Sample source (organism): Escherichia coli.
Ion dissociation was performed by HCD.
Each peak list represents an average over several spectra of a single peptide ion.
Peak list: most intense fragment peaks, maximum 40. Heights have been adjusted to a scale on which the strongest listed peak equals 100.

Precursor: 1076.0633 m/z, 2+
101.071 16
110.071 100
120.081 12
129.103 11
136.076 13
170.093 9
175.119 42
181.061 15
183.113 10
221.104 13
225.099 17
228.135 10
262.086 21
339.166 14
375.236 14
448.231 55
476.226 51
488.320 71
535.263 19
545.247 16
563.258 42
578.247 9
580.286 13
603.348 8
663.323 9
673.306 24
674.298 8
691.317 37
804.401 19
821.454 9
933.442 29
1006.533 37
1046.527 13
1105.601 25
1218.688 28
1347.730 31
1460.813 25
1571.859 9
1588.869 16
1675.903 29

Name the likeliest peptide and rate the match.
Q(pyro)VQHSQLELVANFADISLR
Certainty: confident
Could also be: nothing close

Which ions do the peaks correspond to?
101.07 imm. Q, 110.07 imm. H, 120.08 imm. F, 175.12 y1, 183.11 a2, 225.10 internal HS, 228.14 internal VQ, 339.17 b3, 375.24 y3, 448.23 a4, 476.23 b4, 488.32 y4, 535.26 a5, 545.25 b5-H2O, 563.26 b5, 603.35 y5, 663.32 a6, 673.31 b6-H2O, 674.30 b6-H2O M+1, 691.32 b6, 804.40 b7, 821.45 y7, 933.44 b8, 1006.53 y9, 1046.53 b9, 1105.60 y10, 1218.69 y11, 1347.73 y12, 1460.81 y13, 1588.87 y14, 1675.90 y15

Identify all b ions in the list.
b3, b4, b5, b6, b7, b8 and b9.

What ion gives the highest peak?
At m/z 110.071 the ion is imm. H, which denotes the immonium ion of histidine.

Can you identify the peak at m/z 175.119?
m/z 175.119 is y1: the last residue (R), charge 1+.

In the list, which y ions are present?
y1, y3, y4, y5, y7, y9, y10, y11, y12, y13, y14 and y15.